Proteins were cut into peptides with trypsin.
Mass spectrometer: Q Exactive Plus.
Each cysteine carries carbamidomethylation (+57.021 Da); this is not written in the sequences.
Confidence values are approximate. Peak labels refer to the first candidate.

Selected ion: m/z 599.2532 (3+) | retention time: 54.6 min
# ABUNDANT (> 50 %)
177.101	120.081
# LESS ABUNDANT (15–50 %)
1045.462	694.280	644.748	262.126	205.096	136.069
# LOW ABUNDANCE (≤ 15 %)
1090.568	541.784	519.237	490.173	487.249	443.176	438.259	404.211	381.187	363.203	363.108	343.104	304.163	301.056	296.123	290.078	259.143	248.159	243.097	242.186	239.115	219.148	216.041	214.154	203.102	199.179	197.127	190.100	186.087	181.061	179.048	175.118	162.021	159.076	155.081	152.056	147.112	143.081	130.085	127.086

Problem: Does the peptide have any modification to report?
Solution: Yes, list phosphorylation on Y6.

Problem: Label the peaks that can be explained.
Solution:
* 147.112 = y1
* 404.211 = y4
* 519.237 = y5
* 1045.462 = y9
* 644.748 = y10++
* 694.280 = y11++
* 205.096 = b2
* 130.085 = y1-NH3
* 177.101 = a2
* 143.081 = int(AA)
* 304.163 = int(GFV)
* 343.104 = int(VY(+79.97))
* 490.173 = int(FVY(+79.97))
* 120.081 = Imm-F
* 216.041 = Imm-Y(ph)

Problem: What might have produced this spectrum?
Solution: GFGFVY(+79.97)FQNHDAADK (very high)

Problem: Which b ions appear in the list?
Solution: b2.

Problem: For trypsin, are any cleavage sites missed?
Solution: None.

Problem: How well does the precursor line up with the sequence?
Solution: The error is -1.4 ppm relative to the theoretical m/z of 599.2540.

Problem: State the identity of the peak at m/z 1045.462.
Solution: That's y9 at m/z 1045.462, in other words the last 9 residues (FQNHDAADK), charge 1+.